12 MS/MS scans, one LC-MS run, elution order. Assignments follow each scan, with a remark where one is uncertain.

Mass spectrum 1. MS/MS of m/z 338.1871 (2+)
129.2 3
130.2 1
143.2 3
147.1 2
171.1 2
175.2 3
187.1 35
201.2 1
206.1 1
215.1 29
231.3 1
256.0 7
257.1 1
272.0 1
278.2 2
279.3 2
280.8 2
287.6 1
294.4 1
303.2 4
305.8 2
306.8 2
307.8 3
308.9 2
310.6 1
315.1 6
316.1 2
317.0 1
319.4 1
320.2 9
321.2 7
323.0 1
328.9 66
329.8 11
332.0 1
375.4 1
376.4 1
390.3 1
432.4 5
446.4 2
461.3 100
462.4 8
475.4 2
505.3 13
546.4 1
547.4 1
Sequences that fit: none found

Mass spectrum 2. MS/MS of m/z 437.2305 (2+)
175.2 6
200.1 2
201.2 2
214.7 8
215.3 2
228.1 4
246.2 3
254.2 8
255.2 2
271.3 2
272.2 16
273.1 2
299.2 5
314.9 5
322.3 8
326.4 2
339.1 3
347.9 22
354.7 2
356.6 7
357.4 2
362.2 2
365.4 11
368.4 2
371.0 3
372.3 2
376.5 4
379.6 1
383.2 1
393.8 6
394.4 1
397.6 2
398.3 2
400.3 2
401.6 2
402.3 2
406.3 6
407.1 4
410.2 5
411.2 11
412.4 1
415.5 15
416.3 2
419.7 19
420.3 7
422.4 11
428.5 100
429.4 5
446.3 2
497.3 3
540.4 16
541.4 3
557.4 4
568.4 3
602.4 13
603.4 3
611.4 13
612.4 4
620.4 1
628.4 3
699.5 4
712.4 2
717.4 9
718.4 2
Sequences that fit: none found

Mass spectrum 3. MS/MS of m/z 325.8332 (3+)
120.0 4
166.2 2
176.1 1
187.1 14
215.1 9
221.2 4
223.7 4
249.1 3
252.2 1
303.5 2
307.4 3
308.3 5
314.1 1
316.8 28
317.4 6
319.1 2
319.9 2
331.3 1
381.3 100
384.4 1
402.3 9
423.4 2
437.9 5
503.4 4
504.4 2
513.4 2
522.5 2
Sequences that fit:
- TLGEEDRR (prob. 75%)
- another sequence or form (prob. 25%)
Annotated peaks:
y3²⁺: 223.7
y6²⁺: 381.3
y7²⁺: 437.9
b2: 215.1
a2: 187.1

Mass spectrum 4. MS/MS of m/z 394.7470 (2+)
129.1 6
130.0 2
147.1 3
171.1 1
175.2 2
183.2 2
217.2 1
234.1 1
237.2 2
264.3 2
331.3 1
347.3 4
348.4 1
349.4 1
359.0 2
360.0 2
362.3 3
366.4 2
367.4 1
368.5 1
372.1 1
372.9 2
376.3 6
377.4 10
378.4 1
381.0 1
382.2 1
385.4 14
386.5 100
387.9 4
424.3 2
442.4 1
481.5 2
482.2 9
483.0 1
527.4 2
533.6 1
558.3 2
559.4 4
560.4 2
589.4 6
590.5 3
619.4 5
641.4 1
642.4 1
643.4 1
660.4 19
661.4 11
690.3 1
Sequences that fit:
- KAIELSK (prob. 80%)
- another sequence or form (prob. 20%)
Annotated peaks:
y1: 147.1
y3: 347.3
y5: 589.4
y6: 660.4
y1-H2O: 129.1
a5: 527.4
precursor-H2O²⁺: 385.4
y5+i: 590.5

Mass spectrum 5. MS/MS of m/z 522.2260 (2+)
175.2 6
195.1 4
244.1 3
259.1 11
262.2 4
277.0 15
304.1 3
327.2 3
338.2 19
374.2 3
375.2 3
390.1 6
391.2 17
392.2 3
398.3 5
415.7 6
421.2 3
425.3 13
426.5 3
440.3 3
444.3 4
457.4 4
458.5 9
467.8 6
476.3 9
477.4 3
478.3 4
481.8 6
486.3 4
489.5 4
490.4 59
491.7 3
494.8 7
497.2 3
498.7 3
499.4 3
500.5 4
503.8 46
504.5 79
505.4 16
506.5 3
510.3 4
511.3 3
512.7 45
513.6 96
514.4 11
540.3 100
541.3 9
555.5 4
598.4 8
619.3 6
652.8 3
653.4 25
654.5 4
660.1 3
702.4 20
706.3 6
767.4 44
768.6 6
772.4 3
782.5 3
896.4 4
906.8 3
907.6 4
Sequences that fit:
- NFEDFESR (prob. 45%)
- another sequence or form (prob. 55%)
Annotated peaks:
y1: 175.2
y3 or b3: 391.2
y5 or b5: 653.4
precursor-H2O²⁺: 513.6

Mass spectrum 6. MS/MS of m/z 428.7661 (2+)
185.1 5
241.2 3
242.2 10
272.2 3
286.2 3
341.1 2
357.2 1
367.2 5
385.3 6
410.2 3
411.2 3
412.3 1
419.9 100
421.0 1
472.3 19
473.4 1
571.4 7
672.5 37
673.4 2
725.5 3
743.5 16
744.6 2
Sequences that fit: unassigned

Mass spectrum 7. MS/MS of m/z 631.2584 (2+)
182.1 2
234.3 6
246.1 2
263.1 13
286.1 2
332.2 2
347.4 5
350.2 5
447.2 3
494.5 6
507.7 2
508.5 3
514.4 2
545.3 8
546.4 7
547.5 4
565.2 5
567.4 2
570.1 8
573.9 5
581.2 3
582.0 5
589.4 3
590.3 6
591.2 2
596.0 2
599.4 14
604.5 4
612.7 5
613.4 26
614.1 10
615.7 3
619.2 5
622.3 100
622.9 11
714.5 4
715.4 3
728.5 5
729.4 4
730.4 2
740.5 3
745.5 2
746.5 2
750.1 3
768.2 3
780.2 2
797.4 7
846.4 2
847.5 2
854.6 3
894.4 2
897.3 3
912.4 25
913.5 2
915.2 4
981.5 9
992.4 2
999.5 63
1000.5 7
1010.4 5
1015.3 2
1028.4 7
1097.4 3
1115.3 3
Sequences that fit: no reliable match

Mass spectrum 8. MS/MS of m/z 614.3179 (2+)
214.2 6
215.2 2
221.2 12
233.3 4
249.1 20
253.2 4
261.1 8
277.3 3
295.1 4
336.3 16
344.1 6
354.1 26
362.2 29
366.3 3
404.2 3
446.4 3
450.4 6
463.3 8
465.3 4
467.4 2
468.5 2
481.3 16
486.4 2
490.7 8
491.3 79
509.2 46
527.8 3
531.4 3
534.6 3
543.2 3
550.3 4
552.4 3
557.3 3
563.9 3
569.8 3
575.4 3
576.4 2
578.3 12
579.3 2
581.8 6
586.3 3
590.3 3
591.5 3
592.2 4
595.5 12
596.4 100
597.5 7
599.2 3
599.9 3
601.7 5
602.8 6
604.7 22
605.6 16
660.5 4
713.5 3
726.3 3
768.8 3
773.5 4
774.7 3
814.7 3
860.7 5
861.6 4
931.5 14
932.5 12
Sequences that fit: no peptide assigned

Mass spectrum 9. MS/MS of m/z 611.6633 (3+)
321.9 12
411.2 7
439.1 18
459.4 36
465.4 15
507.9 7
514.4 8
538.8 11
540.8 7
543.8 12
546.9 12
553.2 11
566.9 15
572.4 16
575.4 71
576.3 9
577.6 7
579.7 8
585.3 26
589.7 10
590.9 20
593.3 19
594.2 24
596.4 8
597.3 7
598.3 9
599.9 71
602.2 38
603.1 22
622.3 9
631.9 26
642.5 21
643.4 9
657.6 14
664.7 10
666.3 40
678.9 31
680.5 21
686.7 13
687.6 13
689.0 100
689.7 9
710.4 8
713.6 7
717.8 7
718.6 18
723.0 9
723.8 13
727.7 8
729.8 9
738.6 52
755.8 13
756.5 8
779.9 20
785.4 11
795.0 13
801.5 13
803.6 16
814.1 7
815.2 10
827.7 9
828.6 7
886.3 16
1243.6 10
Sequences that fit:
- EDIVNLGYKNDIVNVK (prob. 99%)
Mods: none | Mass error: +0.1 ppm
Annotated peaks:
y4: 459.4
y5: 572.4
y6: 687.6
y7: 801.5
y8²⁺: 465.4
y9²⁺: 546.9
y10²⁺: 575.4
y12²⁺: 689.0
y13²⁺: 738.6
b4-H2O: 439.1
b5-H2O: 553.2
b6-H2O: 666.3
b9-H2O²⁺: 507.9
b11-H2O: 1243.6
b11-H2O²⁺: 622.3
b12-H2O²⁺: 678.9
b14-H2O²⁺: 785.4

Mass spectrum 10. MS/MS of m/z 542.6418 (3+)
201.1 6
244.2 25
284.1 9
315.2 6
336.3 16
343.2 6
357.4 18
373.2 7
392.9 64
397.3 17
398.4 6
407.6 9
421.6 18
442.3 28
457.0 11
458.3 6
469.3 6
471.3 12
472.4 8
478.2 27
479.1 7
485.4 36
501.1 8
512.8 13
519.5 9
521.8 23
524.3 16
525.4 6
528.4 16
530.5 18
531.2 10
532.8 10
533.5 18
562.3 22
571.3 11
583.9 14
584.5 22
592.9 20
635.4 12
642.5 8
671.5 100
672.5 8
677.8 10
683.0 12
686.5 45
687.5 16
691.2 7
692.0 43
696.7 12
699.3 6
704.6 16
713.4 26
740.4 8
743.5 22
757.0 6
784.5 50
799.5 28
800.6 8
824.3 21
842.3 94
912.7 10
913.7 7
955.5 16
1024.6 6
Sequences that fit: no confident match

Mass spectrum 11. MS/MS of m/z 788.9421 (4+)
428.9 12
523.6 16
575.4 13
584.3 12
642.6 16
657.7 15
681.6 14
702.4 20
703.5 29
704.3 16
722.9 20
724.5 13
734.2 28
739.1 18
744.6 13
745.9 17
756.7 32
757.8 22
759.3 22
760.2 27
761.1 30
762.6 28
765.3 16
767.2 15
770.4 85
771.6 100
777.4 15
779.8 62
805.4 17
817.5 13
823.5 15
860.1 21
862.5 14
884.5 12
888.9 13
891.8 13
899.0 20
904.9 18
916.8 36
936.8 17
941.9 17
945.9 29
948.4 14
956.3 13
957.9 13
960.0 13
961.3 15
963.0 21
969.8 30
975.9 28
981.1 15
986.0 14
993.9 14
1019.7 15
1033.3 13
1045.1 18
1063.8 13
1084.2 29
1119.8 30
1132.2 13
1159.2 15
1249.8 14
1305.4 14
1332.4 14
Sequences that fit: not identified

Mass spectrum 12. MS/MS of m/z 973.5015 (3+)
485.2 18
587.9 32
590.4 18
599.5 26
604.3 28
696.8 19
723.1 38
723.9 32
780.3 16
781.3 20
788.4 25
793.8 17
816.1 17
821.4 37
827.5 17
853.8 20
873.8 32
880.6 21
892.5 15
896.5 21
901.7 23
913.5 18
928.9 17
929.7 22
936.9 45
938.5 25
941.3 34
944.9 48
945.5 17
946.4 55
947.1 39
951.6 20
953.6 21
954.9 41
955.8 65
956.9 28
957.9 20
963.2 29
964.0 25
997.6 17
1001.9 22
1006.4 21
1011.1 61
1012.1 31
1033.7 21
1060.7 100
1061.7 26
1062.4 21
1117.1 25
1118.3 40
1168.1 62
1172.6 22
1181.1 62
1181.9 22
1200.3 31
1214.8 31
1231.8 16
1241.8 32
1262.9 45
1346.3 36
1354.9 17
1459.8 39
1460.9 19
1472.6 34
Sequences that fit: unidentified

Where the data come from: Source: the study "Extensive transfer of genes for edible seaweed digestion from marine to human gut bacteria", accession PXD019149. Source organism: Bacteroides thetaiotaomicron. Recorded for this sample: strain: 3731. Protease for the digest: trypsin. Peptides were fragmented with CID and the spectra were recorded on LTQ Orbitrap Classic. MS2 resolution: low (0.5 m/z tolerance).